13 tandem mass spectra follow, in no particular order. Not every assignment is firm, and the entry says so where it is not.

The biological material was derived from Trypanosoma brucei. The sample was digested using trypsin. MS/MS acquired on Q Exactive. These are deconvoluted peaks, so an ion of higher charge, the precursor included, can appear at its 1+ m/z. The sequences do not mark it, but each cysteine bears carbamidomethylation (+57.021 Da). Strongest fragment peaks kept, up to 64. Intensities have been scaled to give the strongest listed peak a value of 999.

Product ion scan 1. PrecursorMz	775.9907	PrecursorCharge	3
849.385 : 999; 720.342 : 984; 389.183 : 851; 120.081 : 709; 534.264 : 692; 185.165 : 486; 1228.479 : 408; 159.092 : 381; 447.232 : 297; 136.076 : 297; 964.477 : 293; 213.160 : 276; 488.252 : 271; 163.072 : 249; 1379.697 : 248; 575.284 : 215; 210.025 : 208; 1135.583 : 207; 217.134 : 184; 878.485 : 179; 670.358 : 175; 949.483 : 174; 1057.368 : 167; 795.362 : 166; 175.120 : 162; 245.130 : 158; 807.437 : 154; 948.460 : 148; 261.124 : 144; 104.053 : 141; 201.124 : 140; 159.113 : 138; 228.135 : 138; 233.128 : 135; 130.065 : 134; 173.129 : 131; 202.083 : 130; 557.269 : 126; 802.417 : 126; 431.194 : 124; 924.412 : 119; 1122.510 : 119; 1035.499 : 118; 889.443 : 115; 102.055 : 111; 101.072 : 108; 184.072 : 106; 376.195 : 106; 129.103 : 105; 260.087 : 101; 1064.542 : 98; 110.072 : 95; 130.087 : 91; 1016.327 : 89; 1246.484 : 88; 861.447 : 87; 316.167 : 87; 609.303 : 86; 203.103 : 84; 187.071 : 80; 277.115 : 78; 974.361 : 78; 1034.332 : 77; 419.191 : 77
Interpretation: TTSFMGSDDDFSSVEWSANSR
ID confidence: 99%
Lower-ranked matches: n/a
Calculated monoisotopic mass: 2324.9492 Da | Intensity explained: 39% | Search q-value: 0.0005
Fragment annotation:
- immonium E, 102.055
- immonium M, 104.053
- immonium F, 120.081
- immonium W, 159.092
- y1+, 175.120
- b2+, 203.103
- GSD internal, 260.087
- y3+, 376.195
- b4-H2O+, 419.191
- y4+, 447.232
- y5+, 534.264
- y6+, 720.342
- y7+, 849.385
- y8+, 948.460
- b10+, 1057.368
- y10+, 1122.510

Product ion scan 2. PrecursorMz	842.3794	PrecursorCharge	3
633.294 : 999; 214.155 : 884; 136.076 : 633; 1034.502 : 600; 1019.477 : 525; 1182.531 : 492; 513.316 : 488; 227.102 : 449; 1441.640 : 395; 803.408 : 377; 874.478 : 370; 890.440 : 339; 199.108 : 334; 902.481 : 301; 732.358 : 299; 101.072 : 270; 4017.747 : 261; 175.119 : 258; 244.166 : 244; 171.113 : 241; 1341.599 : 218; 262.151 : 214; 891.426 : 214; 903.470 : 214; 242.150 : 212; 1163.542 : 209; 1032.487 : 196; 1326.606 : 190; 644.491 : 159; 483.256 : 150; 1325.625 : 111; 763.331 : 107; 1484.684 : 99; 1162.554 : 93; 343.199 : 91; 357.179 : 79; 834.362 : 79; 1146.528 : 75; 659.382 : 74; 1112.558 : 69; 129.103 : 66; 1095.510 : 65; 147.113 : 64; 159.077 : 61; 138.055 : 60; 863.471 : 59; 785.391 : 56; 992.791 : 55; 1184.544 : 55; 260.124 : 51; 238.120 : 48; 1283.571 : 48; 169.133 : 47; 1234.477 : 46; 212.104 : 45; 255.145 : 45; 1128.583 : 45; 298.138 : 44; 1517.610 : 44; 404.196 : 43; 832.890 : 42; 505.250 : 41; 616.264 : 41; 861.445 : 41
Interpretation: TTRPPYSVPEYDGNNAEETCPK
ID confidence: 99%
Lower-ranked matches: n/a
Calculated monoisotopic mass: 2524.1176 Da | Intensity explained: 22% | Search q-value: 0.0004
Fragment annotation:
- y1-H2O+, 129.103
- immonium Y, 136.076
- y1+, 147.113
- y2+, 244.166
- y3+, 404.196
- y4+, 505.250
- y5-H2O+, 616.264
- b13++, 732.358
- y6+, 763.331
- b7-H2O+, 785.391
- b7+, 803.408
- y7+, 834.362
- a8+, 874.478
- b8+, 902.481
- b10+, 1128.583
- y11+, 1234.477

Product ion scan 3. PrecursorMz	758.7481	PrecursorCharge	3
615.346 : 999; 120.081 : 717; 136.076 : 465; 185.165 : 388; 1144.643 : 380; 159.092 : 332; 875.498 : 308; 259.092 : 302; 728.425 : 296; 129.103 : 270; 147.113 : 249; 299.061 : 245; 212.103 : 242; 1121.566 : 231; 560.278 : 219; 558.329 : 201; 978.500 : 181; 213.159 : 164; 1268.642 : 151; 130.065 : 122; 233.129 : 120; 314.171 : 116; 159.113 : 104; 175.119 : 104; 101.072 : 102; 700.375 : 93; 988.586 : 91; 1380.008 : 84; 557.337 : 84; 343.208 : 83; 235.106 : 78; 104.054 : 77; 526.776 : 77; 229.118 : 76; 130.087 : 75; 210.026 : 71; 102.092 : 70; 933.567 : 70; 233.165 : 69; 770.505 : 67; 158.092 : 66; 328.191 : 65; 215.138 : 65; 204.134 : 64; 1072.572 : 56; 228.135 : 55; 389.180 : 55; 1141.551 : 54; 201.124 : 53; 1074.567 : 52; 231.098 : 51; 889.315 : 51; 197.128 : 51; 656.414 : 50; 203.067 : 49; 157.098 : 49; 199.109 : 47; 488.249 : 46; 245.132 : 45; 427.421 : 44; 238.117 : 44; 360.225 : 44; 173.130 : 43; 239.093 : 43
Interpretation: AGLSRPNSPTASFLFLGPTGVGK
ID confidence: 90%
Lower-ranked matches: n/a
Calculated monoisotopic mass: 2273.2168 Da | Intensity explained: 42% | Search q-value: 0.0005
Fragment annotation:
- a2+, 101.072
- immonium F, 120.081
- y1-H2O+, 129.103
- y1-NH3+, 130.087
- y1+, 147.113
- y2+, 204.134
- y4+, 360.225
- b11++, 526.776
- y6+, 558.329
- y7+, 615.346
- b14++, 700.375
- y8+, 728.425
- y9+, 875.498
- y10+, 988.586
- b12-H2O+, 1121.566
- b13-H2O+, 1268.642

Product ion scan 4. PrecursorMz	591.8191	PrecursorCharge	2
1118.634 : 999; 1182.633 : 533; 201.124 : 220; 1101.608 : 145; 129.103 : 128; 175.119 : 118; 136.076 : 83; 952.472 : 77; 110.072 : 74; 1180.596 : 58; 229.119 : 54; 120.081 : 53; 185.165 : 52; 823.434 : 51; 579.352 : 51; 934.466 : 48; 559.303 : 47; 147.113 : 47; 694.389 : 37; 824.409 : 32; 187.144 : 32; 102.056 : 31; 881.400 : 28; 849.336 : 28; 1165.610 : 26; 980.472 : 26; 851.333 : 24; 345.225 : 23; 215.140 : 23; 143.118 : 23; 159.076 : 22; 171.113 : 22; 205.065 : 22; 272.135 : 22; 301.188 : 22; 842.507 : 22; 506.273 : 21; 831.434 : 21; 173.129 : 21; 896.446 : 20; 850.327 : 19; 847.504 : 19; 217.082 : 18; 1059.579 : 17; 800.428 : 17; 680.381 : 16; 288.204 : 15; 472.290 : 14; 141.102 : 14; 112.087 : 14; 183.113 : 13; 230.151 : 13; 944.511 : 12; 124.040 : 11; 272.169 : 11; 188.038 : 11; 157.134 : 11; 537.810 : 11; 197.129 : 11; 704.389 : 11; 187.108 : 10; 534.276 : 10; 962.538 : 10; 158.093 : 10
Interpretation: RDYVITM[Oxidation]IR
ID confidence: 90%
Lower-ranked matches: n/a
Calculated monoisotopic mass: 1181.6227 Da | Intensity explained: 24% | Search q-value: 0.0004
Fragment annotation:
- immonium R-NH3, 112.087
- immonium Y, 136.076
- y1-NH3+, 158.093
- y1+, 175.119
- b2+, 272.135
- y2+, 288.204
- y4-CH4SO+, 472.290
- a4+, 506.273
- b4+, 534.276
- b7-CH4SO+, 831.434
- y7-CH4SO+, 847.504
- precursor+, 1182.633

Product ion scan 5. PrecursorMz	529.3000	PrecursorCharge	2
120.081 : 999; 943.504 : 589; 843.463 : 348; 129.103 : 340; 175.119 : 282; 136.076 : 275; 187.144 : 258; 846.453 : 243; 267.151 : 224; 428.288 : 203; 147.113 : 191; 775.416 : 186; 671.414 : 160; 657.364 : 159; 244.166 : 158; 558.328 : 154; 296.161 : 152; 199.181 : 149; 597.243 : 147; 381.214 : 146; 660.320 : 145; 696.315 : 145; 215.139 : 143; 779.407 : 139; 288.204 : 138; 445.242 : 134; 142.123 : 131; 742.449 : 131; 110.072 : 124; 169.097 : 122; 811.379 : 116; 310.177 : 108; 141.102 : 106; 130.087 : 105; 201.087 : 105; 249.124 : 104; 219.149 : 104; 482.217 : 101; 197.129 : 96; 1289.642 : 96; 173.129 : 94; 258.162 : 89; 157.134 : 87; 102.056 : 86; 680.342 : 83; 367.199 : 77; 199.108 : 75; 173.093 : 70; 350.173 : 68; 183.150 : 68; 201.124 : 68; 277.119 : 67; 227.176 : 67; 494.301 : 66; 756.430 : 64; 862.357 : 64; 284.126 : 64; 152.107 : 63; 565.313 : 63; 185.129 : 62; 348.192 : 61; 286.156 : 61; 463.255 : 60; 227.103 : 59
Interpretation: LTSVYLAYK
ID confidence: 99%
Lower-ranked matches: n/a
Calculated monoisotopic mass: 1056.5855 Da | Intensity explained: 26% | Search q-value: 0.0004
Fragment annotation:
- y1-H2O+, 129.103
- y1-NH3+, 130.087
- immonium Y, 136.076
- y1+, 147.113
- a2+, 187.144
- b2-H2O+, 197.129
- b2+, 215.139
- y2+, 310.177
- YLA internal, 348.192
- SVY internal, 350.173
- y3+, 381.214
- SVYL internal, 463.255
- y4+, 494.301
- y5+, 657.364
- y6+, 756.430
- y7+, 843.463

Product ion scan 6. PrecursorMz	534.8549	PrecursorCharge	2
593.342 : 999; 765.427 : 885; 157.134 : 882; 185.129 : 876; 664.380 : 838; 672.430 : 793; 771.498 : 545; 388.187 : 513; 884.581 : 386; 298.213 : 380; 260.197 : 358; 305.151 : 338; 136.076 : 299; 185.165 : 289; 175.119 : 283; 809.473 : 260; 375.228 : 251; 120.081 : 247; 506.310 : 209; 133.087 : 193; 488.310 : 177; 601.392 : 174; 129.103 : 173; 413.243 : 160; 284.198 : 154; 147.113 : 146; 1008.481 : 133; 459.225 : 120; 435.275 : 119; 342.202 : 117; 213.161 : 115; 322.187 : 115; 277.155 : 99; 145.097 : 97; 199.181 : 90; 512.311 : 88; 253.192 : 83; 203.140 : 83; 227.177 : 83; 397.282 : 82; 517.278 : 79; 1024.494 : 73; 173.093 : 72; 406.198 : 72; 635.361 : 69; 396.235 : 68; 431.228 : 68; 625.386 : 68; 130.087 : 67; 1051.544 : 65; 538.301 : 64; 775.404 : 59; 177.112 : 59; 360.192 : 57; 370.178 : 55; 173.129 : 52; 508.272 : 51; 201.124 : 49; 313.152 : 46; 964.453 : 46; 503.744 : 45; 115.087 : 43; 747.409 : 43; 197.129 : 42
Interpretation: ALLVALLDLK
ID confidence: 99%
Lower-ranked matches: n/a
Calculated monoisotopic mass: 1067.6954 Da | Intensity explained: 42% | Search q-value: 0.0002
Fragment annotation:
- y1-H2O+, 129.103
- y1-NH3+, 130.087
- y1+, 147.113
- a2+, 157.134
- b2+, 185.129
- y2+, 260.197
- LVA internal, 284.198
- b3+, 298.213
- LLD internal, 342.202
- y3+, 375.228
- b4+, 397.282
- ALLD internal, 413.243
- y4+, 488.310
- y5+, 601.392
- y6+, 672.430
- y7+, 771.498
- y8+, 884.581

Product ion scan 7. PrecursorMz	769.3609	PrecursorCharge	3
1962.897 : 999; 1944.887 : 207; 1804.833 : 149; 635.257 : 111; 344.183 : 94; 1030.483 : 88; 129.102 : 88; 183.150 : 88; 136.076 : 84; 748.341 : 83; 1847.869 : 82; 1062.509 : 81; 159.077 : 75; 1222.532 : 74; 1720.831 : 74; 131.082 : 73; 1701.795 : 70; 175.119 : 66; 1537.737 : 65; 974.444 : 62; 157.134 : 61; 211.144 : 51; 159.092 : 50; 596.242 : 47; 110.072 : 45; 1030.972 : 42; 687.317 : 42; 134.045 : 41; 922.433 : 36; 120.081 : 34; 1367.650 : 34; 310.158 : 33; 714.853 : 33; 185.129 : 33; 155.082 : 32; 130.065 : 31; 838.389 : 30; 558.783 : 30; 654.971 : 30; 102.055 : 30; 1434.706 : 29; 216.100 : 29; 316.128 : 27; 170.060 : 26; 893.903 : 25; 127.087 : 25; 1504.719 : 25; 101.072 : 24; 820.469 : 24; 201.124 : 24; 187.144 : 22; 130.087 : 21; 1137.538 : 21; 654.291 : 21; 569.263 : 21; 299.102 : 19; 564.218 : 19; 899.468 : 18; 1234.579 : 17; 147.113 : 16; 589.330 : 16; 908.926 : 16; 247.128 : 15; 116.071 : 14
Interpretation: QAEYINCPVDGPFKPDHYR
ID confidence: 60%
Lower-ranked matches: anything else 40%
Fragment annotation:
- a1+, 101.072
- immonium E, 102.055
- immonium H, 110.072
- immonium F, 120.081
- immonium Y, 136.076
- y1+, 175.119
- y9++, 558.783
- y5+, 687.317
- y14+, 1701.795

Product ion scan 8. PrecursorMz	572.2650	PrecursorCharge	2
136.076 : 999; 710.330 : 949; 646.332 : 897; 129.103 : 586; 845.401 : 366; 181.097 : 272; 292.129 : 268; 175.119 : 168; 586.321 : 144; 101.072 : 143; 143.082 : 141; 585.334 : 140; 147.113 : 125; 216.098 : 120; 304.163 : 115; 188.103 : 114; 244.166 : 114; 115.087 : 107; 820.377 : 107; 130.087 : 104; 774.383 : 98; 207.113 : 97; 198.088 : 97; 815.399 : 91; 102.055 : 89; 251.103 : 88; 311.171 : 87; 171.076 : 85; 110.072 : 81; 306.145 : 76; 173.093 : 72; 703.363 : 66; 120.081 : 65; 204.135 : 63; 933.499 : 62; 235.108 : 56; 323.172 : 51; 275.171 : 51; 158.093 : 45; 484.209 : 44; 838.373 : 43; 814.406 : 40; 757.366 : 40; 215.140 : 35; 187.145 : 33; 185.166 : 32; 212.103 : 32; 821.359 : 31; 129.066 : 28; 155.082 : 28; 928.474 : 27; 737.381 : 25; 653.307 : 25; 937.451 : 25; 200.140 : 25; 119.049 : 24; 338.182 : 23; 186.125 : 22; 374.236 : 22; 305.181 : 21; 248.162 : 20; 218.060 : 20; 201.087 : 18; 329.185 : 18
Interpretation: AAYQPQM[Oxidation]YR
ID confidence: 99%
Lower-ranked matches: n/a
Calculated monoisotopic mass: 1142.5179 Da | Intensity explained: 44% | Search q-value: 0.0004
Fragment annotation:
- immonium Q, 101.072
- a2+, 115.087
- immonium Y, 136.076
- b2+, 143.082
- y1-NH3+, 158.093
- y1+, 175.119
- b3+, 306.145
- y2+, 338.182
- y5-CH4SO+, 646.332
- y5+, 710.330
- y6-NH3+, 821.359
- y7-CH4SO+, 937.451

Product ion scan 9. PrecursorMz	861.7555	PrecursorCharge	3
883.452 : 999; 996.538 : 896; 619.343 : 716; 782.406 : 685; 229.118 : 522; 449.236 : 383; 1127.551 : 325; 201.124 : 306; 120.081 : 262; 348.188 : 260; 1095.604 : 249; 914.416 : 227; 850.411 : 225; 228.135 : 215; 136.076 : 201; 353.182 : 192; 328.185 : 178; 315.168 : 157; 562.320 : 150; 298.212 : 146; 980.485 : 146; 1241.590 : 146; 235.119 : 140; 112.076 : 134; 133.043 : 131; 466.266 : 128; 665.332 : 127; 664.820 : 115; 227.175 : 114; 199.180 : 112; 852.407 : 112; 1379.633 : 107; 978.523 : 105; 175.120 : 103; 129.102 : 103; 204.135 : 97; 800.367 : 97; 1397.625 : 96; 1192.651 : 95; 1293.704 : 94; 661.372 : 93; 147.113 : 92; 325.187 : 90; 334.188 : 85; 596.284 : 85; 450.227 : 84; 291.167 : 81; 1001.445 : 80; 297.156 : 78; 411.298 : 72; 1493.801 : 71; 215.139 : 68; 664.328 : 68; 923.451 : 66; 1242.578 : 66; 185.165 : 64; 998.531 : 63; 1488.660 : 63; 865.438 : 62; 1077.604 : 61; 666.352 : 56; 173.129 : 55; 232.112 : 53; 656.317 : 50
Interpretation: DLVPHVFDGFNSCVLTYGLTGSGK
ID confidence: 99%
Lower-ranked matches: n/a
Calculated monoisotopic mass: 2582.2475 Da | Intensity explained: 69% | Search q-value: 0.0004
Fragment annotation:
- immonium F, 120.081
- y1-H2O+, 129.102
- immonium C(cam), 133.043
- immonium Y, 136.076
- y1+, 147.113
- a2+, 201.124
- y2+, 204.135
- LT internal, 215.139
- b2+, 229.118
- PH internal, 235.119
- y3+, 291.167
- b3+, 328.185
- VPH internal, 334.188
- y4+, 348.188
- y5+, 449.236
- y6+, 562.320
- PHVFD internal, 596.284
- y7+, 619.343
- b6+, 661.372
- b12++, 664.820
- y8+, 782.406
- y9-H2O+, 865.438
- y9+, 883.452
- y10-H2O+, 978.523
- b9+, 980.485
- y10+, 996.538
- y11-H2O+, 1077.604
- y11+, 1095.604
- b10+, 1127.551
- b11+, 1241.590
- b13+, 1488.660

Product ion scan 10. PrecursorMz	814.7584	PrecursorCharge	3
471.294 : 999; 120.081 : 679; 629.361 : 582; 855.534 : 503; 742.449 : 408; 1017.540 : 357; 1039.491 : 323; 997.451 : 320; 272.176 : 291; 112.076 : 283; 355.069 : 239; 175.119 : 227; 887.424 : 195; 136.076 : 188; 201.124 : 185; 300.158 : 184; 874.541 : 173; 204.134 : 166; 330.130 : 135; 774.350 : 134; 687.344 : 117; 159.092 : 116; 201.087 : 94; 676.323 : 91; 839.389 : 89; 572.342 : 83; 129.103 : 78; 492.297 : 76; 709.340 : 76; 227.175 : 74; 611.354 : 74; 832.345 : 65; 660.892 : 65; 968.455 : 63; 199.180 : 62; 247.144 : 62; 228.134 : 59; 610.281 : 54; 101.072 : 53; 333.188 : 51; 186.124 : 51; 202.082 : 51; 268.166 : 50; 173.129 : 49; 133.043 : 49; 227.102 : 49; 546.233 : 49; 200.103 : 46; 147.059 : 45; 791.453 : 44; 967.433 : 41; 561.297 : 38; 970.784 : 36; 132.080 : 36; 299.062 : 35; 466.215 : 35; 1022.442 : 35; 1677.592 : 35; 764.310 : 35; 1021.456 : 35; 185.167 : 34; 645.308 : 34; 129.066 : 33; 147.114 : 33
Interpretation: WLMDEVIVDDASNVLIGTPGIGK
ID confidence: 90%
Lower-ranked matches: n/a
Calculated monoisotopic mass: 2441.2512 Da | Intensity explained: 46% | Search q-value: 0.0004
Fragment annotation:
- y1-H2O+, 129.103
- y1+, 147.114
- immonium W, 159.092
- y2-H2O+, 186.124
- LI-CO internal, 199.180
- SN internal, 202.082
- y2+, 204.134
- LI internal, 227.175
- GIG internal, 228.134
- PGI internal, 268.166
- a2+, 272.176
- VDD internal, 330.130
- y5+, 471.294
- b4+, 546.233
- y6+, 572.342
- y7-H2O+, 611.354
- y7+, 629.361
- y8+, 742.449
- b6+, 774.350
- y9+, 855.534
- b7+, 887.424

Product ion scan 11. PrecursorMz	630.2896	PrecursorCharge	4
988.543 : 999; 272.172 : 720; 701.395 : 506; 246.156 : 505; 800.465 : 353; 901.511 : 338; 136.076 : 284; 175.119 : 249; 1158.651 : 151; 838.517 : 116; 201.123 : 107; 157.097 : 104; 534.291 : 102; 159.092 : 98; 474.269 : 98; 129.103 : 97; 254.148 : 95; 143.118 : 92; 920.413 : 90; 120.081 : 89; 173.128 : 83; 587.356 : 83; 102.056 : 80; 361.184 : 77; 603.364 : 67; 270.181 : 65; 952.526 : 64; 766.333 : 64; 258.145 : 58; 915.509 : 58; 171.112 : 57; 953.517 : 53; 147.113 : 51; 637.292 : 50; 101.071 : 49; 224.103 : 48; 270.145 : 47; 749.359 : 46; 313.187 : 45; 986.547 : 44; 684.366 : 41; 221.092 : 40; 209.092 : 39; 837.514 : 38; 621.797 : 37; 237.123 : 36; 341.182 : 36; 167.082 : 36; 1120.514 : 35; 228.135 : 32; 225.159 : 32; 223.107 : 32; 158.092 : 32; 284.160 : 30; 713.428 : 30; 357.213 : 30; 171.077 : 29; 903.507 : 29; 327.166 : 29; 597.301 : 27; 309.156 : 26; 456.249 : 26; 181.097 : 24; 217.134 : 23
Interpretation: [Gln->pyro-Glu]-QPDPIDRDVTYEPSGVESYDPR
ID confidence: 90%
Lower-ranked matches: n/a
Calculated monoisotopic mass: 2517.1296 Da | Intensity explained: 24% | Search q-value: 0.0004
Fragment annotation:
- immonium Q, 101.071
- immonium E, 102.056
- immonium Y, 136.076
- y1-NH3+, 158.092
- y1+, 175.119
- a2+, 181.097
- b2+, 209.092
- y2+, 272.172
- PSGV internal, 341.182
- PIDRD internal, 597.301
- y5+, 637.292
- y6+, 766.333
- b8+, 920.413

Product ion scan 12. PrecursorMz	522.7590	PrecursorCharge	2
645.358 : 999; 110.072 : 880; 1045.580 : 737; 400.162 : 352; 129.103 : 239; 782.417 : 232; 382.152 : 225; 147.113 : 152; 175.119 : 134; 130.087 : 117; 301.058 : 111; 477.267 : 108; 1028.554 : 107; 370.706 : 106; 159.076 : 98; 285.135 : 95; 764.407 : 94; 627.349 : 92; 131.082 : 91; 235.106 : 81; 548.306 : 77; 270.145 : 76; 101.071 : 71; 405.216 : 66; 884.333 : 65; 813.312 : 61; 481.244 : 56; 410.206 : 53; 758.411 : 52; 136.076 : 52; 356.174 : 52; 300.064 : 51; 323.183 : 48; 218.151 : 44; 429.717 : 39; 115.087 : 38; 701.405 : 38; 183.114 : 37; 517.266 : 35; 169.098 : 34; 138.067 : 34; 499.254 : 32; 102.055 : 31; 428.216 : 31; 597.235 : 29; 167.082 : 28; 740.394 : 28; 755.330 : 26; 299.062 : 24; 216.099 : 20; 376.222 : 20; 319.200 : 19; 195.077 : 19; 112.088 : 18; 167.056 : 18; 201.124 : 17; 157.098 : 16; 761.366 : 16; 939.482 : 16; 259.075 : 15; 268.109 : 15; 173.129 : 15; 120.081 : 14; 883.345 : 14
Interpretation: DFHPATGTAK
ID confidence: 99%
Lower-ranked matches: n/a
Calculated monoisotopic mass: 1043.5036 Da | Intensity explained: 65% | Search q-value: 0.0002
Fragment annotation:
- immonium H, 110.072
- immonium F, 120.081
- y1-H2O+, 129.103
- y1-NH3+, 130.087
- TG-CO internal, 131.082
- y1+, 147.113
- TG internal, 159.076
- PA internal, 169.098
- y2-NH3+, 201.124
- y2+, 218.151
- a2+, 235.106
- PAT internal, 270.145
- FH internal, 285.135
- y3+, 319.200
- y7++, 323.183
- y4+, 376.222
- b3-H2O+, 382.152
- b3+, 400.162
- PATGT internal, 428.216
- y5+, 477.267
- PATGTA internal, 499.254
- y6+, 548.306
- y7-H2O+, 627.349
- y7+, 645.358
- y8-H2O+, 764.407
- y8+, 782.417

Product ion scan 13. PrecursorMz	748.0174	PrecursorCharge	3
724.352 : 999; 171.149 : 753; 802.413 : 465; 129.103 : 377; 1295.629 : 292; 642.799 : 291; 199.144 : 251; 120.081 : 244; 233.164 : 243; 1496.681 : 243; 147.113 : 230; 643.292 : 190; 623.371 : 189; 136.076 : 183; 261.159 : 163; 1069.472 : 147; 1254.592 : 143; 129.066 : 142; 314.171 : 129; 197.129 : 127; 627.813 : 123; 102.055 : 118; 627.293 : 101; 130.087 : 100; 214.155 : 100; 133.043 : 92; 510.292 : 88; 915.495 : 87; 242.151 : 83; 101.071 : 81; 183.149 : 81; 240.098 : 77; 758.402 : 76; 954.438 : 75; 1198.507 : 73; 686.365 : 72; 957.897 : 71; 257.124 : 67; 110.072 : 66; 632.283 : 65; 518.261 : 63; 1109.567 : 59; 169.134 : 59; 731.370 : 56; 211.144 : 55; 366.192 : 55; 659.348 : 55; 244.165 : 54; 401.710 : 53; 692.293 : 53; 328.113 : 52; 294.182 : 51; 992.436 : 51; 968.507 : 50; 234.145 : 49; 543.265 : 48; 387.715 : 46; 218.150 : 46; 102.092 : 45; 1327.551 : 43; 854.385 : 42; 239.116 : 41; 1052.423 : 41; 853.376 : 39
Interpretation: M[Oxidation]KELGVGAIEEDTEPTDTYK
ID confidence: 99%
Lower-ranked matches: n/a
Calculated monoisotopic mass: 2241.0359 Da | Intensity explained: 40% | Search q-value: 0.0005
Fragment annotation:
- immonium E, 102.055
- y1-H2O+, 129.103
- y1-NH3+, 130.087
- immonium Y, 136.076
- y1+, 147.113
- GAI internal, 242.151
- AIE internal, 314.171
- b7++, 366.192
- b8++, 401.710
- b4+, 518.261
- y5+, 627.293
- y6+, 724.352
- b7+, 731.370
- b8+, 802.413
- y16-NH3++, 854.385
- b9+, 915.495
- y8+, 954.438
- y9+, 1069.472
- y10+, 1198.507
- y11+, 1327.551